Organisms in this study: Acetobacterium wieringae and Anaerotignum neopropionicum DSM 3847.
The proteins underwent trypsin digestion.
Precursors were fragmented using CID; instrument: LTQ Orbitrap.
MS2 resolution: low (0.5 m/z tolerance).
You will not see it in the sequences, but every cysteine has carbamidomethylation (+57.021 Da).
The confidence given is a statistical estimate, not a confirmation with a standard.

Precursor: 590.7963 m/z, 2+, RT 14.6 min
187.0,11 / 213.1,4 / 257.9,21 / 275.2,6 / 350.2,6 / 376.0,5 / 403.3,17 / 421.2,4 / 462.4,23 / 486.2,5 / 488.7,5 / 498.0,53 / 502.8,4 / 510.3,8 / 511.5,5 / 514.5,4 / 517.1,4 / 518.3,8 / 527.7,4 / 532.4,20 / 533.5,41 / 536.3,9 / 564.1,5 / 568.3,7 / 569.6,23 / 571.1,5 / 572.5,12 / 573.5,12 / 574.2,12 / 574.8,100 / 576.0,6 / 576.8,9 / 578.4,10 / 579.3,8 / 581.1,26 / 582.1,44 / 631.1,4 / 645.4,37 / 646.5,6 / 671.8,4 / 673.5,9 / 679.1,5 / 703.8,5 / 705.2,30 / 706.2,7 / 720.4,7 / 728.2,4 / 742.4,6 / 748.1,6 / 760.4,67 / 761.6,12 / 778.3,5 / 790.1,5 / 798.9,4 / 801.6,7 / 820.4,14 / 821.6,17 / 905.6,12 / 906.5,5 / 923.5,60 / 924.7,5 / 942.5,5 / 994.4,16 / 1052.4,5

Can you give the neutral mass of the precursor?
1179.578 Da, calculated as (m/z − 1.00728) × 2.

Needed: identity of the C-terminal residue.
Lysine (K).

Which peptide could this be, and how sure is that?
DAAYDIEGAKK
Assignment confidence: confident
Could also be: none found

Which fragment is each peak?
y2 275.2
y4 403.3
y5 532.4
y6 645.4
y7 760.4
y8 923.5
y8++ 462.4
y9 994.4
y9++ 498.0
y10++ 533.5
b2 187.0
b4 421.2
b5 536.3
b7 778.3
y7-H2O 742.4
y5-H2O++ or b3 257.9
precursor-H2O++ 582.1
y6 M+1 646.5
y7 M+1 761.6